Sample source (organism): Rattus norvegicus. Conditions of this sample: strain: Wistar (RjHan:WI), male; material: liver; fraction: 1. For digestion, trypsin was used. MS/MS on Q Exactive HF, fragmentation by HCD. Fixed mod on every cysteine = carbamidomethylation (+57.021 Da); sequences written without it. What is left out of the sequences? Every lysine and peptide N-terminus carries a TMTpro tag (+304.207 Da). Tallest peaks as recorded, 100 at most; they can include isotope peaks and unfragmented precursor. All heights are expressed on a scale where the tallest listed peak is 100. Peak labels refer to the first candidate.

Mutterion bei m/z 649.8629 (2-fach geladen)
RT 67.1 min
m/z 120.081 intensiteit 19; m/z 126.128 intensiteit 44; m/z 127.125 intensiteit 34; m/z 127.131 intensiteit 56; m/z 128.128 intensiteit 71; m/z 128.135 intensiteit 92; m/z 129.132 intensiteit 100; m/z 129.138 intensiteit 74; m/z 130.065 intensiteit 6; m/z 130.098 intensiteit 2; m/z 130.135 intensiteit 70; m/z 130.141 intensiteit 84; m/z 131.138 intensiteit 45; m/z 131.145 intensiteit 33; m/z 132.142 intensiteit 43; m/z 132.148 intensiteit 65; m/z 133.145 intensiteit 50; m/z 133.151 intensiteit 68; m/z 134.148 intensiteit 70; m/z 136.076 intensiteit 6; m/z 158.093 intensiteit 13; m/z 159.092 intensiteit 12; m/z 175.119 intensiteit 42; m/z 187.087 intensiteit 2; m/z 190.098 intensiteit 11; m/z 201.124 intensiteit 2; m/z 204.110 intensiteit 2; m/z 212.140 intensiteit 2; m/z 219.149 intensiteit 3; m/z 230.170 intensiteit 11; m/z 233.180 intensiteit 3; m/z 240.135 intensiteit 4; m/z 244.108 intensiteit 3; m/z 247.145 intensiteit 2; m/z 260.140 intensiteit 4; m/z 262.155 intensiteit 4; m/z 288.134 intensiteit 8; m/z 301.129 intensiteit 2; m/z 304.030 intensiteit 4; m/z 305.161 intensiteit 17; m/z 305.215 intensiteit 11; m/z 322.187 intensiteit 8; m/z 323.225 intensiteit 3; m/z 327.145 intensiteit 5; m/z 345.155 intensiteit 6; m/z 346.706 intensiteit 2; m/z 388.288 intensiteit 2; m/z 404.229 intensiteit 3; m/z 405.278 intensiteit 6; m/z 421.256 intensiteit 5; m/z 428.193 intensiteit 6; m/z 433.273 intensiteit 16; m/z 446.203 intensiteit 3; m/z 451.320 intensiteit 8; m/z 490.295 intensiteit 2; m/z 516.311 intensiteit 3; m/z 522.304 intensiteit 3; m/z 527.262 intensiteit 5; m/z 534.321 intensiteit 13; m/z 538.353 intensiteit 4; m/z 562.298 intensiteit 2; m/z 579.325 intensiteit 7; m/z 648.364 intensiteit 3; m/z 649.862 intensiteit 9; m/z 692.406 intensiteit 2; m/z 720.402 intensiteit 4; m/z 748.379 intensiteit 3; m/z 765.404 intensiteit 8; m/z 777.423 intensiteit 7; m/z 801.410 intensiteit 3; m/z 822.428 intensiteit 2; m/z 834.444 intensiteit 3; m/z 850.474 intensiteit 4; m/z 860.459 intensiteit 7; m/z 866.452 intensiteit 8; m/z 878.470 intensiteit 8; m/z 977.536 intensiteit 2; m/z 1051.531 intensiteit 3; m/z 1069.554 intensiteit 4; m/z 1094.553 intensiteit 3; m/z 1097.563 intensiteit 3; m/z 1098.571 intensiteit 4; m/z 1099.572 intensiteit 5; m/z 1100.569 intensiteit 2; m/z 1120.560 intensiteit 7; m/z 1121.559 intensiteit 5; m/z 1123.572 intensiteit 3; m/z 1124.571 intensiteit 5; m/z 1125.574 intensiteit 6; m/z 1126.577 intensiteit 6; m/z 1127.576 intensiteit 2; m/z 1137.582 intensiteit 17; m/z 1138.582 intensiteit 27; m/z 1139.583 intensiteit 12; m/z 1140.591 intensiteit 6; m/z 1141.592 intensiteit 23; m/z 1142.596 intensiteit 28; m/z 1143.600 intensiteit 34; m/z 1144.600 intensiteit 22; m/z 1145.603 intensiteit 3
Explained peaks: 175.12 (y1 +R); 322.19 (y2 +F); 421.26 (y3 +V); 522.30 (y4 +T); 579.33 (y5 +G); 765.40 (y6 +W); 866.45 (y7 +T); 433.27 (b1 +Q); 534.32 (b2 +T); 720.40 (b3 +W); 777.42 (b4 +G); 878.47 (b5 +T); 977.54 (b6 +V); 158.09 (y1-NH3); 305.16 (y2-NH3); 404.23 (y3-NH3); 562.30 (y5-NH3); 748.38 (y6-NH3); 516.31 (b2-H2O); 860.46 (b5-H2O); 405.28 (a1); 692.41 (a3); 850.47 (a5); 649.86 (prec(2+)); 327.15 (internal TWG-H2O); 345.16 (internal TWG); 446.20 (internal TWGT); 120.08 (immonium F); 159.09 (immonium W); 305.22 (tag ion); 126.13 (reporter ion); 127.13 (reporter ion); 127.13 (reporter ion); 128.13 (reporter ion); 128.14 (reporter ion); 129.13 (reporter ion); 129.14 (reporter ion); 130.14 (reporter ion); 130.14 (reporter ion); 131.14 (reporter ion); 131.15 (reporter ion); 132.14 (reporter ion); 132.15 (reporter ion); 133.15 (reporter ion); 133.15 (reporter ion); 134.15 (reporter ion)
Best candidate: QTWGTVFR
Assignment confidence: high, 99%
Mods: only the fixed ones; Error: +0.7 ppm; Residues whose order the peaks leave open: none